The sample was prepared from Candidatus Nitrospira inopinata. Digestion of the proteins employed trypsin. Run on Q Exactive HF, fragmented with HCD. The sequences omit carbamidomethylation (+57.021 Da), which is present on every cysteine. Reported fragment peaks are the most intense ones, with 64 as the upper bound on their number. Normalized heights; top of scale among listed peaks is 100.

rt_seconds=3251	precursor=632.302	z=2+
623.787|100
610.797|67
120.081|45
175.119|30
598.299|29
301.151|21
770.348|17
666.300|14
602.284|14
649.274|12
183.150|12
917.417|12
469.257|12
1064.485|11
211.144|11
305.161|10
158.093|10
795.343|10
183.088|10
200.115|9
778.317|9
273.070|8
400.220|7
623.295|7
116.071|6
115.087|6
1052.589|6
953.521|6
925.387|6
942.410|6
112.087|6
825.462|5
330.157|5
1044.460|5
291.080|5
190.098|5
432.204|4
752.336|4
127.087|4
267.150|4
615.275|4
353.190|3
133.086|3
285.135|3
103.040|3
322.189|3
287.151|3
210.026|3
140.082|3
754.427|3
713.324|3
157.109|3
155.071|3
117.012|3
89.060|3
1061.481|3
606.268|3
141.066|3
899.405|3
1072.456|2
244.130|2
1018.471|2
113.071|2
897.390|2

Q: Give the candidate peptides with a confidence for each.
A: (carb)-RFFGDEFFR
Reliability: 90%
Alternative assignments: none

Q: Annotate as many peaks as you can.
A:
- y1+, 175.119
- y2+, 322.189
- y3+, 469.257
- y4+, 598.299
- y5+, 713.324
- y6+, 770.348
- y7+, 917.417
- y8+, 1064.485
- b1+, 200.115
- b5+, 666.300
- b6+, 795.343
- b7+, 942.410
- y1-H2O+, 157.109
- y1-NH3+, 158.093
- y2-NH3+, 305.161
- y6-H2O+, 752.336
- y7-H2O+, 899.405
- b2-NH3+, 330.157
- b5-NH3+, 649.274
- b6-NH3+, 778.317
- b7-NH3+, 925.387
- b8-NH3+, 1072.456
- p-H2O++, 623.295
- p-NH3++, 623.787
- Imm-R-NH3, 112.087
- Imm-F, 120.081

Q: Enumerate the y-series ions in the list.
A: y1, y2, y3, y4, y5, y6, y7 and y8.

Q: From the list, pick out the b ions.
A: b1, b5, b6 and b7.